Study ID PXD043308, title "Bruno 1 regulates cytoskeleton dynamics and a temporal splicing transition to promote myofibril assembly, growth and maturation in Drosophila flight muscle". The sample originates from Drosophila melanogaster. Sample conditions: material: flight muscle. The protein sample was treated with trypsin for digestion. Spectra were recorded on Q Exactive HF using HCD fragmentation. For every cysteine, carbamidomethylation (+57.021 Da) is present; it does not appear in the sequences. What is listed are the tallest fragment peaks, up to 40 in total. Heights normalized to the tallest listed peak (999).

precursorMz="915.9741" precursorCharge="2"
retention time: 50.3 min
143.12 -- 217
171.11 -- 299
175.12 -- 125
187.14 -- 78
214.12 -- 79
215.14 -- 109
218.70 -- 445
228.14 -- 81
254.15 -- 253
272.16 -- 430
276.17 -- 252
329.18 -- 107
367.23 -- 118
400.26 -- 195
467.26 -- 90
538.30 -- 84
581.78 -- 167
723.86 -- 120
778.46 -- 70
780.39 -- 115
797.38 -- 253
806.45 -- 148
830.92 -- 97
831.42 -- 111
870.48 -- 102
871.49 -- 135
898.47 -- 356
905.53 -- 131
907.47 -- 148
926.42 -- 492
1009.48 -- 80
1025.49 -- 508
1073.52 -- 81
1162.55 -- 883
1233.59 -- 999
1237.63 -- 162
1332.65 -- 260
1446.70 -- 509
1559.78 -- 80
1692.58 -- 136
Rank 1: GITINVAHVEYQTETR
Confidence in the match: 99%
PTMs: none | Chemical formula: C79H127N23O27 | Bond coverage: 11 of 15 | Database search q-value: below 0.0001
Matched peaks:
143.12,a2
171.11,b2
175.12,y1
187.14,int(IT-CO)
214.12,int(NV)
215.14,int(IT)
228.14,int(IN)
254.15,b3-H2O
272.16,b3
276.17,y2
329.18,int(TIN)
367.23,b4-H2O
581.78,y9^2+
723.86,y12^2+
780.39,y13^2+
797.38,y6
806.45,b8
830.92,y14^2+
831.42,y14^2+ iso1
905.53,b9
907.47,precursor-NH3^2+
926.42,y7
1025.49,y8
1162.55,y9
1233.59,y10
1332.65,y11
1446.70,y12
1559.78,y13